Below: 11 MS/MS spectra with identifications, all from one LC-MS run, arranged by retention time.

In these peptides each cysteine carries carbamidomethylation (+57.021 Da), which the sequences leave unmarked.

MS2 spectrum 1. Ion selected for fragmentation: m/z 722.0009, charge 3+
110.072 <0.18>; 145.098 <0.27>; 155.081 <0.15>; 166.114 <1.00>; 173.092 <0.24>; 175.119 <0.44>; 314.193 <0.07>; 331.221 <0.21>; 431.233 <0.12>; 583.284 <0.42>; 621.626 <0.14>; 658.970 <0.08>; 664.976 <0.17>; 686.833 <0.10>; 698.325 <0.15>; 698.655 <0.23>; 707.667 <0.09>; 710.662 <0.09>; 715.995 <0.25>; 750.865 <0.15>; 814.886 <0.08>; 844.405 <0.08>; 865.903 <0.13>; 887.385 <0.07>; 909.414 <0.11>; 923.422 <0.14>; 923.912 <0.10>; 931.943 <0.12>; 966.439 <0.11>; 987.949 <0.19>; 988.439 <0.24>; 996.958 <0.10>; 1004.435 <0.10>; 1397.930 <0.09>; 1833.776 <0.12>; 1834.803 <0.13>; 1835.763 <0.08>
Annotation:
- y2^2, 166.114
- y1, 175.119
- a2, 145.098
- parent-H2O^3, 715.995
- b2, 173.092
- b9, 988.439
- y19^3 iso1, 698.655
- y2, 331.221
- y18-NH3^2, 987.949
- b2-H2O, 155.081
- y19^3, 698.325
- y14-NH3^2, 750.865
- y17^3, 621.626
- y17-NH3^2, 923.422
- y16-NH3^2, 865.903
- b18, 1833.776
- y17^2, 931.943
- y8^2, 431.233
- y13-NH3^2, 686.833
- y15-H2O^2, 814.886
- y2-NH3, 314.193
Sequence: ATEDTEQGREGEATATADRR, probability 0.90

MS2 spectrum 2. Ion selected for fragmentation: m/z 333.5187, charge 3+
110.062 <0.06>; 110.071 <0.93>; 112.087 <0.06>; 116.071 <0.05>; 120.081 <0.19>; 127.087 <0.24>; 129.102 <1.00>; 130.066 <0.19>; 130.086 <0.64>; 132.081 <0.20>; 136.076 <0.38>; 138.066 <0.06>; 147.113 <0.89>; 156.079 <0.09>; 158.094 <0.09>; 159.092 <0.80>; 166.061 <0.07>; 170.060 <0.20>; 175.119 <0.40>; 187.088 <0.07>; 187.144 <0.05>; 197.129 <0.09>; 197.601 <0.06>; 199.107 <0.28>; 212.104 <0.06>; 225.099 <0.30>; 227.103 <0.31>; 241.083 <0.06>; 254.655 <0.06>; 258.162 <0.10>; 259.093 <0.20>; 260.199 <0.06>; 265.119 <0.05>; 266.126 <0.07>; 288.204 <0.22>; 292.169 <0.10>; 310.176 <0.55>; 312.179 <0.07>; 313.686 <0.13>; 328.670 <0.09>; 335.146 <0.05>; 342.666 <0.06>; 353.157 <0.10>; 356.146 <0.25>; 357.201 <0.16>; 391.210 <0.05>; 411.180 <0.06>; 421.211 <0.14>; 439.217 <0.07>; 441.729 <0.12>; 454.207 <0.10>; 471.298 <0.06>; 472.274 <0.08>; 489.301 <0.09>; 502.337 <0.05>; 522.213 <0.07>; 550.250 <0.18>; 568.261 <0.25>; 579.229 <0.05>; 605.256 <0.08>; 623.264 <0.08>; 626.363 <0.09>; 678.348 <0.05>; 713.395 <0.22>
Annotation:
- y1-H2O, 129.102
- imm(H), 110.071
- y1, 147.113
- imm(W), 159.092
- y1-NH3, 130.086
- y6, 713.395
- y6^2, 357.201
- y5^2, 313.686
- y7-NH3^2, 441.729
- internal SHQ, 353.157
- a2, 258.162
- internal SHQT, 454.207
- y5, 626.363
- y4, 489.301
- y4-NH3, 472.274
- y2, 260.199
- internal WSH, 411.180
- internal SHQ-H2O, 335.146
Sequence: VWSHQTLK, probability 0.99

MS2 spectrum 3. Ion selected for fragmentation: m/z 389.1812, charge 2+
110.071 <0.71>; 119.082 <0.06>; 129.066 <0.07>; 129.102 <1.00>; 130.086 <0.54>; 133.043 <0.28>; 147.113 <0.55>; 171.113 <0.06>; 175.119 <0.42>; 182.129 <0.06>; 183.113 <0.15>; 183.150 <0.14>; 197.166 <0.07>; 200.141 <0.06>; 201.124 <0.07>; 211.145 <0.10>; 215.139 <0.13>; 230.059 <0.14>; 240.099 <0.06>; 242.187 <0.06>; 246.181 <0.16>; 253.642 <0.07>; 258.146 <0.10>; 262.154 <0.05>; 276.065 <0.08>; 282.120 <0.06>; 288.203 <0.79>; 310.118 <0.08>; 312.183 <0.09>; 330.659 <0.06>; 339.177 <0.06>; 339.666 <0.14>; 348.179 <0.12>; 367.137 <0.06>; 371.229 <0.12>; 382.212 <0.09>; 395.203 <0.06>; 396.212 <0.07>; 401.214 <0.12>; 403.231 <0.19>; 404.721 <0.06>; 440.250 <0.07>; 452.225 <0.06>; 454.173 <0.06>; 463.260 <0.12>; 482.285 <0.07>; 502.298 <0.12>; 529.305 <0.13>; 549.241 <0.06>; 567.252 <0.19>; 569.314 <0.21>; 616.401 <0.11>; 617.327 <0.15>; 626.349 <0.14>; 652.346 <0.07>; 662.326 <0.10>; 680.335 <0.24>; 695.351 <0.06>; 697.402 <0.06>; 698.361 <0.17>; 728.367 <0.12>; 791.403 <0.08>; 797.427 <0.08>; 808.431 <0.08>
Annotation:
- y1-H2O, 129.102
- y1, 147.113
- y1-NH3, 130.086
- imm(C(cam)), 133.043
- y2, 246.181
- y5, 502.298
- y6, 662.326
- b2, 276.065
Sequence: DCAQGVK, probability 0.90

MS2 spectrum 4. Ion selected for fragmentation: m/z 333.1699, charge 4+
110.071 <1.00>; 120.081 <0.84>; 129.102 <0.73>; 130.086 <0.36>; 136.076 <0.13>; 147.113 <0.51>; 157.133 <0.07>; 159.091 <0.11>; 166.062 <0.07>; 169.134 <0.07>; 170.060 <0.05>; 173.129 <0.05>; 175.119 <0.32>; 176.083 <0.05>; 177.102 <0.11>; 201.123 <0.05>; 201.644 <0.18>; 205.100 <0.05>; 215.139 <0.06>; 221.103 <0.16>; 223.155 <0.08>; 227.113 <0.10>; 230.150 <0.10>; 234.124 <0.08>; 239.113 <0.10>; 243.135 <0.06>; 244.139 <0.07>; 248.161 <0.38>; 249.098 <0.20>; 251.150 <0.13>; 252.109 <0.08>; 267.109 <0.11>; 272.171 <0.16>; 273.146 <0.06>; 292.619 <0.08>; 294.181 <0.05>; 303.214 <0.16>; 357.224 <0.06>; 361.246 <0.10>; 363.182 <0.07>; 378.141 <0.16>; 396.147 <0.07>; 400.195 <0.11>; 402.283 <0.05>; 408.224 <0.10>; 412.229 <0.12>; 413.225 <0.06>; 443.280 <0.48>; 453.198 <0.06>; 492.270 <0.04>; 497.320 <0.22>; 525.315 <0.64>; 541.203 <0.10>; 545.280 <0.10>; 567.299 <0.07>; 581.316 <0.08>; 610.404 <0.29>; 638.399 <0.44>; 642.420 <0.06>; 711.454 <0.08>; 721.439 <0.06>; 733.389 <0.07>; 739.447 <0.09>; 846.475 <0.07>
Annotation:
- imm(H), 110.071
- imm(F), 120.081
- y1-H2O, 129.102
- y1, 147.113
- y1-NH3, 130.086
- imm(Y), 136.076
- y3, 408.224
- y4, 545.280
- y8^3, 363.182
- a2, 215.139
- y4^2, 273.146
- b2, 243.135
- y2, 294.181
Sequence: LEHEYIHNFK, probability 0.99

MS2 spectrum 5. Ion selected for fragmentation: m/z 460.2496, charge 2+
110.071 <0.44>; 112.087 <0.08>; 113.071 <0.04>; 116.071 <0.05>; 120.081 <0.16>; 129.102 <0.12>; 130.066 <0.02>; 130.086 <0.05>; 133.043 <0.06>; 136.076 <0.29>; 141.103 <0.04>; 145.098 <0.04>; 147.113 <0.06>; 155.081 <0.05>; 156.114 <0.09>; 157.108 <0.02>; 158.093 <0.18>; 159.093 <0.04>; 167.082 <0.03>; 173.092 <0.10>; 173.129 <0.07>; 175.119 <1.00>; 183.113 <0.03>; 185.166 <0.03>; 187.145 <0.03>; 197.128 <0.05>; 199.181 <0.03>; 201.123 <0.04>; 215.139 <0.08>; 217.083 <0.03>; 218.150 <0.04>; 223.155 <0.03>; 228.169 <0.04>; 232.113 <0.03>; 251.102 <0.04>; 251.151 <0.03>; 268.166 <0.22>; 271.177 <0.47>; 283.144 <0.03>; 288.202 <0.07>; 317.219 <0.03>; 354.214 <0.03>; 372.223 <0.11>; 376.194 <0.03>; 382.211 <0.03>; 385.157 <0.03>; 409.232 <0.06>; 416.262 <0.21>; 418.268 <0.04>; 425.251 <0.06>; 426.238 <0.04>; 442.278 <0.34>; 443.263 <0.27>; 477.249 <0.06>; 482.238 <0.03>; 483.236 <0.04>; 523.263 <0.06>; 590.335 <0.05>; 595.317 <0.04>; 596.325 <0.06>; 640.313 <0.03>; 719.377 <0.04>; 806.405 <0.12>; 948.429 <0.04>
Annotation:
- y7, 806.405
- y1-H2O, 129.102
- a2, 173.129
- y1, 147.113
- y4, 477.249
- imm(C(cam)), 133.043
- y1-NH3, 130.086
- y5, 590.335
- y2, 218.150
- y6, 719.377
- b2, 201.123
- y3, 317.219
- b2-H2O, 183.113
Sequence: LSEICVAK, probability 0.90

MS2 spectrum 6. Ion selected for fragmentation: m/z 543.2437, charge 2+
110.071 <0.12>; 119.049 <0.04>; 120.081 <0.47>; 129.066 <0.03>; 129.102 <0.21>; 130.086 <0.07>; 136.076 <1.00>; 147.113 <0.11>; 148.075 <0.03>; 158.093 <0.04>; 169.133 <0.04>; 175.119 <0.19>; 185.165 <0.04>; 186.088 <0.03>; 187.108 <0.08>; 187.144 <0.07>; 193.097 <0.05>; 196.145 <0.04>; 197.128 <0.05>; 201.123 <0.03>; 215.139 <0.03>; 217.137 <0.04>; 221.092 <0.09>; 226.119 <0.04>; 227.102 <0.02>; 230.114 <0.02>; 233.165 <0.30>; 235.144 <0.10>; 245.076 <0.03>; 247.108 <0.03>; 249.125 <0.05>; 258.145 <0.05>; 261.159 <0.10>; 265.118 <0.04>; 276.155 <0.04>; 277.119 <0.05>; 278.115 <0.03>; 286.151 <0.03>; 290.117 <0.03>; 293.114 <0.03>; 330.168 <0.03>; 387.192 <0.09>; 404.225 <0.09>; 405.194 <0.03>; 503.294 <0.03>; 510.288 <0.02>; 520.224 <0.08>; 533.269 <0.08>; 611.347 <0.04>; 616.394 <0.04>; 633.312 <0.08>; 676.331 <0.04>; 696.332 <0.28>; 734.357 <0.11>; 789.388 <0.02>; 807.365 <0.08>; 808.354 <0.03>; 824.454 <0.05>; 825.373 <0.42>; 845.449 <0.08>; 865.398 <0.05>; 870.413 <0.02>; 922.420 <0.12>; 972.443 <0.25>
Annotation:
- imm(Y), 136.076
- y1-H2O, 129.102
- y8, 922.420
- y6, 734.357
- y1, 147.113
- b2, 221.092
- y3-H2O, 387.192
- y4, 520.224
- y5, 633.312
- y1-NH3, 130.086
- y2-H2O, 258.145
- a2, 193.097
- y7, 865.398
- y2, 276.155
- y3, 405.194
- internal TLD, 330.168
- internal GMT, 290.117
Sequence: YGMTLDEEK, probability 0.99
Likely also present: IFEYETQR, 2+, precursor 543.27. Ions: y1 175.119, b2 261.159, y3 404.225, y4 533.269, y5 696.332, y6 825.373, y7 972.443

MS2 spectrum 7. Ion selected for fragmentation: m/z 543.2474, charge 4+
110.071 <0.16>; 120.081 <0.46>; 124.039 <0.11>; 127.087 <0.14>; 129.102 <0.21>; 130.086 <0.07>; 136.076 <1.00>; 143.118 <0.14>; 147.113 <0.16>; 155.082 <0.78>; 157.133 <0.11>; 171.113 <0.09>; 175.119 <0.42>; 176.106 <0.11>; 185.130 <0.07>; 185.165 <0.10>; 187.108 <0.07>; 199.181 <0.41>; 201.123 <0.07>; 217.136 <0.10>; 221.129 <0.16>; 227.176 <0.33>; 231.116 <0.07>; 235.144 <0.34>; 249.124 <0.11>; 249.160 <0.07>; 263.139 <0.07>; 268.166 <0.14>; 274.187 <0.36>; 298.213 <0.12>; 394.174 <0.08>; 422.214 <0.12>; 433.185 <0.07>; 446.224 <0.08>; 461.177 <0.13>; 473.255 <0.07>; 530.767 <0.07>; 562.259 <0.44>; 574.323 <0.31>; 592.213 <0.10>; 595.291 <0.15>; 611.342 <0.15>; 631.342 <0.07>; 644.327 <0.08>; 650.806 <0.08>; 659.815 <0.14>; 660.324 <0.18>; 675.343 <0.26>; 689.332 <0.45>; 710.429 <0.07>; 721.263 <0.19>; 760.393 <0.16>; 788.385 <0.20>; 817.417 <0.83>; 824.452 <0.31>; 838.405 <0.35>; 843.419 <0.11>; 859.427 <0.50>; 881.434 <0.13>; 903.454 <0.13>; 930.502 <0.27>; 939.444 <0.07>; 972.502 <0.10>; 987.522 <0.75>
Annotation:
- y1, 175.119
- b6-H2O, 721.263
- imm(H), 110.071
- y10^2, 595.291
- y11^2, 659.815
- b4-H2O, 461.177
- b5-H2O, 592.213
- y11-H2O^2, 650.806
- y5-NH3, 644.327
- y9^2, 530.767
- y8^2, 473.255
Sequence: EPDHMELEEDRAGQLNMR, probability 0.90

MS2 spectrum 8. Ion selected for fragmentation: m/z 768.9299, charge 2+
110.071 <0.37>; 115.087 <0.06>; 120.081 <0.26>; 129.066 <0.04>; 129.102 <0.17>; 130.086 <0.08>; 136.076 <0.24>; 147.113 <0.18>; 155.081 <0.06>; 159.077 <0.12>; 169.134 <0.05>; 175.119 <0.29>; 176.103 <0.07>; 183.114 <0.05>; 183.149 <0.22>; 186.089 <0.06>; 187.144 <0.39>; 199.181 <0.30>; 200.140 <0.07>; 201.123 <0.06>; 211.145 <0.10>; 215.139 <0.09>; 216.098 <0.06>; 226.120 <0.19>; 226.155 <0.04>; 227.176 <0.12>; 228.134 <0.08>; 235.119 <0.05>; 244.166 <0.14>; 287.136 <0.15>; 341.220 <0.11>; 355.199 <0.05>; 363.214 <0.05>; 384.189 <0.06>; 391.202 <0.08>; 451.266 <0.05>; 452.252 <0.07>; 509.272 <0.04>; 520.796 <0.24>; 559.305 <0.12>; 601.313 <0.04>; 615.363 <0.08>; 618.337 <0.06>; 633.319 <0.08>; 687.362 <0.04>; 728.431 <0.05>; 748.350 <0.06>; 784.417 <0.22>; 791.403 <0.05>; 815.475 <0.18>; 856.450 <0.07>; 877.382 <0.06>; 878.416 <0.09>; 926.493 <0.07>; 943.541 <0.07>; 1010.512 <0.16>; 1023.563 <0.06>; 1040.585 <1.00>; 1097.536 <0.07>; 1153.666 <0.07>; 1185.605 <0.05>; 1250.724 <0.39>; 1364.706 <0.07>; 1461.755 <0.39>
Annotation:
- y9, 1040.585
- y11, 1250.724
- y1, 175.119
- y9^2, 520.796
- y7, 815.475
- b3, 287.136
- b2, 159.077
- y5, 615.363
- y8, 943.541
- y10, 1153.666
- b4, 384.189
- y9-NH3, 1023.563
- b8-H2O, 791.403
Sequence: TGQPLPQSIQQALR, probability 0.99
Likely also present: IINLGPVHPGPLSPEPQPMGVR, 3+, precursor 769.09. Ions: b2 227.176, b3 341.220, y5 559.305, y6 687.362, y7 784.417, y9 1010.512, y10 1097.536, y13 1364.706, y14 1461.755

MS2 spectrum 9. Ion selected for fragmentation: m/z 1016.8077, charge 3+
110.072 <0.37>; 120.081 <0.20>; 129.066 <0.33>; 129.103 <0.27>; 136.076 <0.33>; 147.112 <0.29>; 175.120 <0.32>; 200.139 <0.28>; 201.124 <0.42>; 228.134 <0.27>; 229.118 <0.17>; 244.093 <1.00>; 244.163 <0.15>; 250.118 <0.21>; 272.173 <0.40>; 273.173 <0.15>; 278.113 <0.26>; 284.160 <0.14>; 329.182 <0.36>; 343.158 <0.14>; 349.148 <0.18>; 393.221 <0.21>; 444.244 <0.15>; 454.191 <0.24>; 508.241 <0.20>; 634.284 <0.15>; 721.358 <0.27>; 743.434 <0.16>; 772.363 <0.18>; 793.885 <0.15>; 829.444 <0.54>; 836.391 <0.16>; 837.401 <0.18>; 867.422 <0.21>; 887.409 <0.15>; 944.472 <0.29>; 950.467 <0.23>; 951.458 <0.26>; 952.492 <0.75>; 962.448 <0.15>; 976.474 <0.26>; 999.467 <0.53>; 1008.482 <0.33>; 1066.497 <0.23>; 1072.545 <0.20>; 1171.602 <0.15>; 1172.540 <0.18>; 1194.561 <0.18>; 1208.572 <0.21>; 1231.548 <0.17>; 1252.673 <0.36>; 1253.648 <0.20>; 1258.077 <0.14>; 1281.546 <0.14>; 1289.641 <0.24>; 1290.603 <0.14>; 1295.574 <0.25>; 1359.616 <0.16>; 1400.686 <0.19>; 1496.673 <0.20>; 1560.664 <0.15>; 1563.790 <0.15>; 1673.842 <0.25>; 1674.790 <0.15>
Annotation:
- b3, 244.093
- y18-H2O^2, 999.467
- imm(H), 110.072
- y18^2, 1008.482
- imm(Y), 136.076
- b2, 129.066
- y1, 147.112
- y6, 721.358
- y1-H2O, 129.103
- y11, 1295.574
- b5-NH3, 454.191
- y3, 393.221
- y13-CH4SO, 1496.673
- y4, 508.241
- y14^2, 837.401
- y21^2, 1172.540
- internal NYA, 349.148
- y7, 836.391
- y12-CH4SO, 1359.616
- y4-CH4SO, 444.244
- y13, 1560.664
- b6, 634.284
- y8-CH4SO, 887.409
Sequence: GADINYANVDGLTALHQACIDDNVDM[Oxidation]VK, probability 0.90

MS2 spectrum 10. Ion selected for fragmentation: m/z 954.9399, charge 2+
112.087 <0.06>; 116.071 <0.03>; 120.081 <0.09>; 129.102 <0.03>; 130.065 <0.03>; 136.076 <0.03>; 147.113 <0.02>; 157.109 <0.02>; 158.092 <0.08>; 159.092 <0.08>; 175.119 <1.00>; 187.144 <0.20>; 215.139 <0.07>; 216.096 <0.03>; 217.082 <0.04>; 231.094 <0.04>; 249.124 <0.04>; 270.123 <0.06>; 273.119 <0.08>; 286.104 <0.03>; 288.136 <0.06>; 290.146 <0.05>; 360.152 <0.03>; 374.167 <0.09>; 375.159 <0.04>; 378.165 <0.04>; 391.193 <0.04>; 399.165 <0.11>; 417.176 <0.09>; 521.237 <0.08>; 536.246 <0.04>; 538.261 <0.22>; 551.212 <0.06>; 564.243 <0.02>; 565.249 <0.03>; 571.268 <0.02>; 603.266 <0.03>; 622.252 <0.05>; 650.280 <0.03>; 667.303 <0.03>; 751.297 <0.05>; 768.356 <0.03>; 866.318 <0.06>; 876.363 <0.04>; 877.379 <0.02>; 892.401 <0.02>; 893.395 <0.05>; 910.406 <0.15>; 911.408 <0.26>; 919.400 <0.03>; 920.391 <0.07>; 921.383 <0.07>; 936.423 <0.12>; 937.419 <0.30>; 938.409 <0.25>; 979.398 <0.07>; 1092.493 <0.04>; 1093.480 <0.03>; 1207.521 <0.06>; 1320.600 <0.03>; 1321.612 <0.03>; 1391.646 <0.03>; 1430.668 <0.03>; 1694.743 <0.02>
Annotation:
- a2, 187.144
- y8, 979.398
- b2, 215.139
- y7, 866.318
- y10, 1207.521
- y4, 551.212
- y6, 751.297
- y5, 622.252
- y9, 1092.493
- y11 iso1, 1321.612
- y12, 1391.646
- y11, 1320.600
- y1-H2O, 129.102
- y1, 147.113
- y15, 1694.743
- b6-H2O, 571.268
Sequence: TISSEALDILDEACEDK, probability 0.99

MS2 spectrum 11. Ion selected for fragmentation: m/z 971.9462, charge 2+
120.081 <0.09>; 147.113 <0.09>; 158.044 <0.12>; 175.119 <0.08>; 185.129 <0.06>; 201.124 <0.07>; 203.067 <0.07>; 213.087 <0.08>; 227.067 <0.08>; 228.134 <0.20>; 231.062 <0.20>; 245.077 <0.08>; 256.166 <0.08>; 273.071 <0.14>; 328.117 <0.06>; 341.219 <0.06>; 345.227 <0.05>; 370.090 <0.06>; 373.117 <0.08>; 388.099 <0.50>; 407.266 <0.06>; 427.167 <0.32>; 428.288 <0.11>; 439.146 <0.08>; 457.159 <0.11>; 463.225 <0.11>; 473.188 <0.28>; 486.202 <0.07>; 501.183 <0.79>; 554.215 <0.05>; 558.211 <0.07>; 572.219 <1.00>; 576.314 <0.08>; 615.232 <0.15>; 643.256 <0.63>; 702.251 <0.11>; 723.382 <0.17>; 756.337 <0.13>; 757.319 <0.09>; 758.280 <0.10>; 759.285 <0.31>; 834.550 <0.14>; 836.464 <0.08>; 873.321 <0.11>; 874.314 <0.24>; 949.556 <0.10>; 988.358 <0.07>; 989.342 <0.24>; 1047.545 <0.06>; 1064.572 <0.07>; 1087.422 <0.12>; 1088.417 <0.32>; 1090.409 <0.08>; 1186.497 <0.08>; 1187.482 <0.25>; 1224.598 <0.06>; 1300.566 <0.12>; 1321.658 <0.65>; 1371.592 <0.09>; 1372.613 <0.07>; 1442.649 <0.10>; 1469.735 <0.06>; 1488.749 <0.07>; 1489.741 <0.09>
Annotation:
- y11, 1321.658
- y6, 723.382
- y4, 463.225
- b4-H2O, 457.159
- y8, 949.556
- imm(F), 120.081
- y5, 576.314
- y1, 175.119
- b2, 245.077
- y7, 836.464
- b2-H2O, 227.067
- y9, 1064.572
- y10, 1224.598
- y9-NH3, 1047.545
Sequence: EDETFPCDLIFLSSNR, probability 0.99

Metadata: The sample originates from Homo sapiens. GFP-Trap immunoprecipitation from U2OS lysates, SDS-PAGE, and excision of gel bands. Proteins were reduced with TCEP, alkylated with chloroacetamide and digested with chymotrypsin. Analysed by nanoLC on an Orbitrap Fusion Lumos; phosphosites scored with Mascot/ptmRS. Sample details: strain: U2OS; material: cells; genotype: TMEM55B wild type-GFP expression (adenovirus); treatment: sodium arsenite; dose: 300 µM; time: 2 h; extract: GFP pull-down, gel band, chymotrypsin digest. The instrument was Orbitrap Fusion Lumos, and the fragmentation method was HCD.